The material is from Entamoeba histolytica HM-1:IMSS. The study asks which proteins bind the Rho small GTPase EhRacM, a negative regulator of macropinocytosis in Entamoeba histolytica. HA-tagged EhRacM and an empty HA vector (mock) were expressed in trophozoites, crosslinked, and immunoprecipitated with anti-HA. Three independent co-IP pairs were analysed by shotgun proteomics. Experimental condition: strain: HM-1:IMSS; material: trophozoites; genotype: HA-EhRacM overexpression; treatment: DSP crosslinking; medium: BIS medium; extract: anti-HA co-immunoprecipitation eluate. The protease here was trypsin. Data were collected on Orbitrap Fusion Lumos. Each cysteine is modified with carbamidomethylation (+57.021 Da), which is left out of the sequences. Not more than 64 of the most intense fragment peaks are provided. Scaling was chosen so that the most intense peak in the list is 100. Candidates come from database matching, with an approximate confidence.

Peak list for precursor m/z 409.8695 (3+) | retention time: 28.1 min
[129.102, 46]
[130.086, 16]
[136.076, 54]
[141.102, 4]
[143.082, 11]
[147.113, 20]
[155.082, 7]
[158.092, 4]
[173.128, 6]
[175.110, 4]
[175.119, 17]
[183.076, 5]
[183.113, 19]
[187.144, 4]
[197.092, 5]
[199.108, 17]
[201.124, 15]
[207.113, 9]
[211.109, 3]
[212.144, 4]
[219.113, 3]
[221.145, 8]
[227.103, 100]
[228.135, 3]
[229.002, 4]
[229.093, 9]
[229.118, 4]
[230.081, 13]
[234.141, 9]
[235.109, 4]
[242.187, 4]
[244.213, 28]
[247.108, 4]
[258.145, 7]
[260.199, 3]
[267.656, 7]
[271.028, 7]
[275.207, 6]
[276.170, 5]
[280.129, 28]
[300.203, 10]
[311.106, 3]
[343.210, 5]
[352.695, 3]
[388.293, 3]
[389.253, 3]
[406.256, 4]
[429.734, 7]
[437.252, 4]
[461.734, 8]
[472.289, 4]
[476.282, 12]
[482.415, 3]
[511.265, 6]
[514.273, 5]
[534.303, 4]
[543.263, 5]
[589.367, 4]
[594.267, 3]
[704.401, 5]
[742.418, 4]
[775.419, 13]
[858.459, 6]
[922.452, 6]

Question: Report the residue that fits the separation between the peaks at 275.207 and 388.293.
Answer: The separation is 113.086, consistent with leucine or isoleucine (L/I) at residue mass 113.084.

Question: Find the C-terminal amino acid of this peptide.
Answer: Lysine, written K.

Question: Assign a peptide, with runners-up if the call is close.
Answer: AAYM[Oxidation]EEELKK
Match confidence: high, 99%

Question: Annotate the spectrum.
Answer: y1-H2O 129.102, y1-NH3 130.086, imm(Y) 136.076, b2 143.082, y1 147.113, y2 275.207, y3 388.293, y7-CH4SO++ 429.734, y7++ 461.734, y8-CH4SO++ 511.265, y8++ 543.263, y6 775.419, y7-CH4SO 858.459, y7 922.452

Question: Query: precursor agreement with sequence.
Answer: Theoretical m/z = 409.8690, thus error = +1.1 ppm.

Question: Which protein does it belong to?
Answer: Uncharacterized protein (EHI_140150, C4M464), residues 139 to 148.